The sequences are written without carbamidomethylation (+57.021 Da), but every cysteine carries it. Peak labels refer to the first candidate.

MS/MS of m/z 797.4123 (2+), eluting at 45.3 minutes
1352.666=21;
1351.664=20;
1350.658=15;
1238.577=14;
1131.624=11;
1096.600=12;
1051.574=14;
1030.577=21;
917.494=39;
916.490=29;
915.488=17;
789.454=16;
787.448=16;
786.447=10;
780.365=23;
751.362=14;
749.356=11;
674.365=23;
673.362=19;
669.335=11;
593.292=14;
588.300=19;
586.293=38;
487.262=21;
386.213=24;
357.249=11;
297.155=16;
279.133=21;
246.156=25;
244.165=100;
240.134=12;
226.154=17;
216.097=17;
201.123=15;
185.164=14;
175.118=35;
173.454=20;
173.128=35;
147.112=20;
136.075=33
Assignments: y1 +K at 147.112 | y2 +P at 244.165 | y3 +L at 357.249 | b12 at 1350.658 | y2-H2O at 226.154 | b3-H2O at 297.155 | immonium Y at 136.075 | b12 iso1 at 1351.664 | b12 iso2 at 1352.666
Plausible peptides:
1. KGEETPTLSYMLPK: 0.60
2. something else: 0.40
Neutral mass: 1592.810 Da

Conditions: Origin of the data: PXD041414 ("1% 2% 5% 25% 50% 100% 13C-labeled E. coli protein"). The sample material stems from Escherichia coli. Sample conditions: material: cells; medium: M9 minimal medium with glucose; extract: TCA-acetone protein extract, FASP tryptic digest; treatment: 13C-glucose labelling; dose: 5% 13C atom abundance. Enzymatic digestion was performed using trypsin. Instrument and fragmentation method: Orbitrap Fusion, HCD.